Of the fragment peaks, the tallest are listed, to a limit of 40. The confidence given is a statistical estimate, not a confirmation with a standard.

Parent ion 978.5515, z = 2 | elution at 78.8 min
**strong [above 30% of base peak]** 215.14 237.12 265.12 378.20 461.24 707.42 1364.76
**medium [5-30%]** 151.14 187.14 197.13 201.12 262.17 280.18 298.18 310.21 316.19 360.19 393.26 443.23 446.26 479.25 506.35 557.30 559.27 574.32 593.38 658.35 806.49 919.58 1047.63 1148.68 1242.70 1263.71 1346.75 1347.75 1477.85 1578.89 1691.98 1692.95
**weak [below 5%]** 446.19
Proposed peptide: TYLTITDTQLVNSLLEK[Label:2H(4)] (high)
Modified residues: a SILAC label on K17
Matched intensity: 91%
Cleavages seen: 15 of 16
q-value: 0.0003
Protein's organism: Homo sapiens
Neutral mass: 1955.088 Da
Residues whose order the peaks leave open: T1-Y2
Labelled peaks: 151.14 = y1+, 187.14 = int LT-CO, 197.13 = int LT-H2O, 201.12 = int SL, 215.14 = int LT, 237.12 = a2+, 262.17 = y2-H2O+, 265.12 = b2+, 280.18 = y2+, 298.18 = int TIT-H2O, 316.19 = int TIT, 360.19 = b3-H2O+, 378.20 = b3+, 393.26 = y3+, 446.19 = int TDTQ, 461.24 = b4-H2O+, 479.25 = b4+, 506.35 = y4+, 574.32 = b5-H2O+, 593.38 = y5+, 707.42 = y6+, 806.49 = y7+, 919.58 = y8+, 1047.63 = y9+, 1148.68 = y10+, 1263.71 = y11+, 1346.75 = y12-H2O+, 1347.75 = y12-H2O+ M+1, 1364.76 = y12+, 1477.85 = y13+, 1578.89 = y14+, 1691.98 = y15+

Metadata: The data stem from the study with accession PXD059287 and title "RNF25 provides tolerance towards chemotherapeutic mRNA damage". This sample is of Homo sapiens origin. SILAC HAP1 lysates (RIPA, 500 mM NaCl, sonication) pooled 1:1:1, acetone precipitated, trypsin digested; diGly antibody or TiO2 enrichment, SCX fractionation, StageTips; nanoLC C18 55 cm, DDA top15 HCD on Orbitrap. Experimental condition: strain: HAP1; material: cells; dose: 5 µM; time: 4 hours; extract: diGly (ubiquitin remnant) peptide enrichment. Protease used: trypsin. Instrument: Q Exactive Plus; fragmentation: HCD.